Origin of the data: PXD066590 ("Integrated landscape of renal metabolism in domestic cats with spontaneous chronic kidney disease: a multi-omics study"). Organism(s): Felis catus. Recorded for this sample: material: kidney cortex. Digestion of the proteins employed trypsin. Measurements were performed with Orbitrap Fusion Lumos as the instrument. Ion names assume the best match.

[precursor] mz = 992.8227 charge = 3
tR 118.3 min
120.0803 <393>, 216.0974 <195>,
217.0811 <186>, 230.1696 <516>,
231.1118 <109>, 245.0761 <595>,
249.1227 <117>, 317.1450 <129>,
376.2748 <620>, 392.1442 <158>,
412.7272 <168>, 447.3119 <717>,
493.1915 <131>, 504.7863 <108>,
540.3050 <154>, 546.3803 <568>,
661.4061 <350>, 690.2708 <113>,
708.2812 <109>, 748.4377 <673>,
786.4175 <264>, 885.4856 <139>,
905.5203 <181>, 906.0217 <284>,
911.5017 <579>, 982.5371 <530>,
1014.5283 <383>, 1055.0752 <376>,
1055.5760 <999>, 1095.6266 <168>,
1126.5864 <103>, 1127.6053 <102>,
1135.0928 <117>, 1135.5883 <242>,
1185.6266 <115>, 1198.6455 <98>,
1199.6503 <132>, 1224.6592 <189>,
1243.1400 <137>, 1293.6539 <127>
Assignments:
y1 +K(tmt) 376.2748
y2 +A 447.3119
y3 +V 546.3803
y4 +D 661.4061
y5 +S 748.4377
y6 +Y 911.5017
y7 +A 982.5371
y8 +I 1095.6266
y9 +E 1224.6592
y12++ +K(tmt)EV 905.5203
y15++ +PSD 1055.0752
y16++ +C(cam) 1135.0928
b2 +DE 245.0761
b3 +F 392.1442
b4 +T 493.1915
b6 +NT 708.2812
y16-NH3++ 1126.5864
b6-H2O 690.2708
a2 217.0811
internal TN 216.0974
internal FT-H2O 231.1118
internal FT 249.1227
internal TNT 317.1450
internal PSDK(tmt)E 786.4175
internal PSDK(tmt)EV 885.4856
immonium F 120.0803
cleaved tag 230.1696
y12++ isotope 906.0217
y16++ isotope 1135.5883
Best hit: DEFTNTC(cam)PSDK(tmt)EVEIAYSDVAK(tmt)
Estimated confidence: 99%
Close rivals: none in contention
Bond coverage: 15 of 21 | Taxon: Felis catus | Order not fixed by the main ion series: D1-E2, N5-T6, P8-D10, K11-V13